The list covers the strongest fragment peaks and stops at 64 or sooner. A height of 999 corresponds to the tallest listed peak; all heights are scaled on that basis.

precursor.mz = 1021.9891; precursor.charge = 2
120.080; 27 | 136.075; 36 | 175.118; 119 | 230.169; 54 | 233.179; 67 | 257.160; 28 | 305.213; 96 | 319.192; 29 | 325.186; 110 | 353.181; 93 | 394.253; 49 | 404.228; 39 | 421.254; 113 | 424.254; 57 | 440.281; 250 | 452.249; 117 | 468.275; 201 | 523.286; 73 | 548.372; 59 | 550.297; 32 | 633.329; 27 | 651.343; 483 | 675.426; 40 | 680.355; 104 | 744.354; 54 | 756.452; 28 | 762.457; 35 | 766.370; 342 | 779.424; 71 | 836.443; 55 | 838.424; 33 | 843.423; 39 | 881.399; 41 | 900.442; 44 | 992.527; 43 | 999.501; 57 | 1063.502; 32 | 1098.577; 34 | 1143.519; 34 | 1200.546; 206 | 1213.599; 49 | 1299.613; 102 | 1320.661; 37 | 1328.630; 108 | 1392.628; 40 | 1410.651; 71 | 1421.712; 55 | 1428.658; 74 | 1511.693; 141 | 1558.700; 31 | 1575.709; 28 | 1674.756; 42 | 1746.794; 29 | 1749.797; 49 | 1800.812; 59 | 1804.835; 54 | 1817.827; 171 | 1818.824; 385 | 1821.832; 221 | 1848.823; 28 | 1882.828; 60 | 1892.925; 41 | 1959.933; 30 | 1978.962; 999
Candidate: [TMTpro]-YM[Oxidation]EVGYVDDTEFVR (very high)
Modifications: a TMTpro tag on the N-terminus and oxidation on M2; Chemical formula: C85[13C]7H136N18[15N]2O30S; Matched intensity: 50%; Bond coverage: 12 of 13
Matched peaks:
ion	m/z
y1	175.118
y3	421.254
y4	550.297
y5	651.343
y6	766.370
y7	881.399
y9	1143.519
y10	1200.546
y11	1299.613
y12	1428.658
y13	1575.709
b1	468.275
b3	744.354
b4	843.423
b5	900.442
b6	1063.502
b9	1392.628
y2-NH3	257.160
y3-NH3	404.228
y5-H2O	633.329
y12-H2O	1410.651
y13-CH4SO	1511.693
b3-CH4SO	680.355
b4-CH4SO	779.424
b5-CH4SO	836.443
b6-CH4SO	999.501
b7-CH4SO	1098.577
b8-CH4SO	1213.599
b9-CH4SO	1328.630
a1	440.281
imm(F)	120.080
imm(Y)	136.075
whole tag	305.213

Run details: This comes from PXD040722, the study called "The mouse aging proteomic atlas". The sample was sourced from Mus musculus. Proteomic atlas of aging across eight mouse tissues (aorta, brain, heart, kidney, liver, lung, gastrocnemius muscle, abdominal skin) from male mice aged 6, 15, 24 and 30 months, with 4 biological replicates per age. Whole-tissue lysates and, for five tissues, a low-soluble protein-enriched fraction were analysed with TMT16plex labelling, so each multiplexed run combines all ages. The sample: strain: C57BL/6J; genotype: wild type; mixed in run: ages 6, 15, 24 and 30 months. The sample was digested using trypsin. Which instrument? Orbitrap Fusion Lumos.